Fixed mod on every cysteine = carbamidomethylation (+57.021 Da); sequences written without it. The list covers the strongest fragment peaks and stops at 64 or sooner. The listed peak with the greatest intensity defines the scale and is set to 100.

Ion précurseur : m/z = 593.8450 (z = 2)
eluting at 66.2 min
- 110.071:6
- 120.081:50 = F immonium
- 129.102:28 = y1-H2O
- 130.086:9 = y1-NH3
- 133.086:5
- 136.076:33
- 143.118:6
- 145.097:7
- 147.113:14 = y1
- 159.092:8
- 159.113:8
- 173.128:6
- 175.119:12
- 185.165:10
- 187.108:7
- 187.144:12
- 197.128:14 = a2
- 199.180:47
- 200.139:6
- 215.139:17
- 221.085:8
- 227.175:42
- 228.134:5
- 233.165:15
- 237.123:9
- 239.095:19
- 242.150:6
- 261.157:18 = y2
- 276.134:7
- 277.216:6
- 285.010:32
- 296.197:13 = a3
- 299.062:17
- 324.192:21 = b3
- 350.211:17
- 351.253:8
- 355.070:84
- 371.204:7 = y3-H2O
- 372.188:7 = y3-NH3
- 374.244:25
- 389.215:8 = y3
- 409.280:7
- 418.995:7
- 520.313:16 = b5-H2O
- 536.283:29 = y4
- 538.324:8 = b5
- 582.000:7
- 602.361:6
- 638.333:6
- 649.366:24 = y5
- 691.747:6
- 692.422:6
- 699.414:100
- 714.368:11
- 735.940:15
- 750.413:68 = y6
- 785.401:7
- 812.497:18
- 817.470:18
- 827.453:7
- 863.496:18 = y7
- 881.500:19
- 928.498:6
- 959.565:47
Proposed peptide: (-17.03)-QLVITLFQNK (very high)
Mods: cyclisation to pyroglutamate on the N-terminus
Elemental formula: C56H91N13O15
Theoretical neutral mass: 1185.6758 Da
Cleavages seen: 7 of 9
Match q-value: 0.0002
Protein: Nuclear pore complex protein Nup160 homolog (Nup160, Q9VKJ3)
Residues: 1005-1014
Organism: Drosophila melanogaster
Neutral mass: 1185.675 Da
Order not shown by the fragments: Q1-V3
Likely interfering peptide: LIFLPSILNR, charge 2, m/z 593.37; its peaks: y1 175.119, b2 227.175, b3 374.244, y5 602.361, y6 699.414, y7 812.497, y8 959.565

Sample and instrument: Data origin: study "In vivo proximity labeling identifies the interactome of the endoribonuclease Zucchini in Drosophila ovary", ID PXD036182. The sample was taken from Drosophila melanogaster. Sample conditions: material: ovary; genotype: transgenic Zucchini-TurboID; treatment: bait: Zucchini-TurboID; extract: streptavidin-enriched biotinylated peptides. Proteins were subjected to digestion with trypsin. The fragmentation method was HCD, and the measurements were made on Orbitrap Eclipse.